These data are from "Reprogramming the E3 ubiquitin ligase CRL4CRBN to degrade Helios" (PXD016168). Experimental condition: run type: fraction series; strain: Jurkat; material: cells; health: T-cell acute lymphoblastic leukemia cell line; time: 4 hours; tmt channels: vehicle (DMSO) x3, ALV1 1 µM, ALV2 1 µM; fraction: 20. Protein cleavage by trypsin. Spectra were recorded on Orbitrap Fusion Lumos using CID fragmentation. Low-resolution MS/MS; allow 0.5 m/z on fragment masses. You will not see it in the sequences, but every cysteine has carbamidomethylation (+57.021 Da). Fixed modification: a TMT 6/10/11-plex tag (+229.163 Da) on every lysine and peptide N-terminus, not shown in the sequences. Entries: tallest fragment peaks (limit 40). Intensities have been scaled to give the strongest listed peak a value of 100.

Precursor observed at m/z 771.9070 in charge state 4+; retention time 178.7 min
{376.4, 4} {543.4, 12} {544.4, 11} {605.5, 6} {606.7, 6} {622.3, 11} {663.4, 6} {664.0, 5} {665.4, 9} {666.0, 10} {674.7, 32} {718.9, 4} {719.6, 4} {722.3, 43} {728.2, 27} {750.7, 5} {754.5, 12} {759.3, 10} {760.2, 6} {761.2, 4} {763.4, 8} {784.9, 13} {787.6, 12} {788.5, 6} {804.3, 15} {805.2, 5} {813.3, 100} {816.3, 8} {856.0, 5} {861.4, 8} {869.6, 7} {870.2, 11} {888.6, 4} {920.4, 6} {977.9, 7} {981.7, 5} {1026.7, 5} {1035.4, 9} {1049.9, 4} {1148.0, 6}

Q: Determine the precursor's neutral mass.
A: Neutral mass = 4 × (m/z − 1.00728) = 3083.599 Da.

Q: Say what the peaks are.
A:
* 376.4 = y1
* 543.4 = b3
* 605.5 = y3
* 622.3 = b4-H2O
* 663.4 = y9²⁺
* 674.7 = b10²⁺
* 722.3 = b11-H2O²⁺
* 728.2 = y10²⁺
* 759.3 = b12²⁺
* 784.9 = y11²⁺
* 787.6 = b5
* 788.5 = b5 isotope
* 804.3 = y12-H2O²⁺ or y12-NH3²⁺
* 813.3 = y12²⁺
* 816.3 = b13²⁺
* 869.6 = y13²⁺
* 888.6 = b6
* 1035.4 = y16²⁺
* 1049.9 = b17²⁺

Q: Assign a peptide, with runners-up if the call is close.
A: LEAPFTQDDTLGLENSHPVWTQK
Match confidence: very high, 99%

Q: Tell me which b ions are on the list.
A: b3, b5, b6, b10, b12, b13 and b17.

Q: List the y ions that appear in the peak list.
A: y1, y3, y9, y10, y11, y12, y13 and y16.